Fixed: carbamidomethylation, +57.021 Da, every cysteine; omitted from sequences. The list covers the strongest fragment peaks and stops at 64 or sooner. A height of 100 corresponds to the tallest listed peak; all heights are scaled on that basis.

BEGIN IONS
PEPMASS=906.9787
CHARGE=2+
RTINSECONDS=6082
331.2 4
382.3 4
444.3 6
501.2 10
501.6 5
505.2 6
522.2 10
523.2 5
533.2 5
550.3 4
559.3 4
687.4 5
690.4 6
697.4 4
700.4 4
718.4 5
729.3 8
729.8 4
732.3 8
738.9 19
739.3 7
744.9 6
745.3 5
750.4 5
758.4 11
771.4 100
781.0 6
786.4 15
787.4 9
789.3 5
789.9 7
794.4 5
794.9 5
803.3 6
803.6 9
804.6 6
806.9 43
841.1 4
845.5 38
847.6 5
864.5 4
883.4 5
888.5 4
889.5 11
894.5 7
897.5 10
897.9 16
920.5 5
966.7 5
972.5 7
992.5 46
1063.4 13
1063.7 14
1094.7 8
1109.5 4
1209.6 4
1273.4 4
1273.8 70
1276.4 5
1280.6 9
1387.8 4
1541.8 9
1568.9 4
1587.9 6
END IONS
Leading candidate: LSAPGNPLAFSAQDIVGR
Estimated confidence: 99%
Mods: none
Calculated mass: 1811.9530 Da
Observed mass: 1811.943 Da
Stretches of unproven order: L1-S2, P4-G5, P7-L8, V16-R18
Ion assignments: y3 = 331.2 | y4 = 444.3 | y5 = 559.3 | y6 = 687.4 | y7 = 758.4 | y8 = 845.5 | y9 = 992.5 | y10 = 1063.7 | y12 = 1273.8 | y13 = 1387.8 | y15 = 1541.8 | y15++ = 771.4 | y16++ = 806.9 | b8 = 750.4 | b6-H2O = 522.2 | b8-H2O = 732.3 | b9-H2O = 803.6 | b12-NH3 = 1109.5 | parent-H2O++ = 897.9

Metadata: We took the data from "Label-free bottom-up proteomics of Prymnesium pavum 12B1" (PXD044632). The specimen is from Prymnesium parvum. Recorded for this sample: strain: 12B1; material: lyophilized cell pellet; extract: tryptic peptides (urea/SDS lysate). Protein cleavage by trypsin. Note that the data were acquired on Orbitrap Fusion with CID fragmentation. Low-resolution MS/MS; allow 0.5 m/z on fragment masses.